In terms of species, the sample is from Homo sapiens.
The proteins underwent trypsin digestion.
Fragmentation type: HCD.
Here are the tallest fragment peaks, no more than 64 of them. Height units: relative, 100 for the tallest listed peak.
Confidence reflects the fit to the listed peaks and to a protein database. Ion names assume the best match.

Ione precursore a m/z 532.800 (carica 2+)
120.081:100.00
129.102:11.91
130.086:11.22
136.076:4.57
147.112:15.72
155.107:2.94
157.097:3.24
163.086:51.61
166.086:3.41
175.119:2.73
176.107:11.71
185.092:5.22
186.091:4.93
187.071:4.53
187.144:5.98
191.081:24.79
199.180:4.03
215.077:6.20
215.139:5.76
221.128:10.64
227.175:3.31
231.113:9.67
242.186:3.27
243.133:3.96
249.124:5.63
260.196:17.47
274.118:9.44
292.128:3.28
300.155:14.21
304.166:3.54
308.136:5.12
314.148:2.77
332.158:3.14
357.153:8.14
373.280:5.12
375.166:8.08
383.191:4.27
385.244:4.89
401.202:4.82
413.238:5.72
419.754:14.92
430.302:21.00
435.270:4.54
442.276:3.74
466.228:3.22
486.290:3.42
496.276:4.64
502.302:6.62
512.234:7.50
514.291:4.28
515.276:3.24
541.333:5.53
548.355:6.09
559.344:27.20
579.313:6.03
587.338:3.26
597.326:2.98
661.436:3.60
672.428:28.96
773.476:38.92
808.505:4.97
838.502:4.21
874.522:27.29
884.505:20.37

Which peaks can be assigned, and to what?
  147.112 y1
  260.196 y2
  373.280 y3
  430.302 y4
  559.344 y5
  672.428 y6
  773.476 y7
  874.522 y8
  191.081 b1
  292.128 b2
  129.102 y1-H2O
  130.086 y1-NH3
  242.186 y2-H2O
  541.333 y5-H2O
  274.118 b2-H2O
  375.166 b3-H2O
  163.086 a1
  187.071 int(EG)
  187.144 int(TL-CO)
  199.180 int(LL-CO)
  215.139 int(TL)
  227.175 int(LL)
  243.133 int(LE)
  300.155 int(LEG)
  401.202 int(TLEG)
  413.238 int(LEGL)
  120.081 imm(F)

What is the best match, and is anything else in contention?
1) (carb)-FTTLEGLLK | 99%

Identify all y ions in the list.
y1, y2, y3, y4, y5, y6, y7 and y8.

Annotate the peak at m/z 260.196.
For m/z 260.196, the assignment is y2: the last 2 residues (LK), charge 1+.

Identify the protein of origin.
Zinc finger protein ZPR1 (ZPR1, O75312), residues 351 to 359.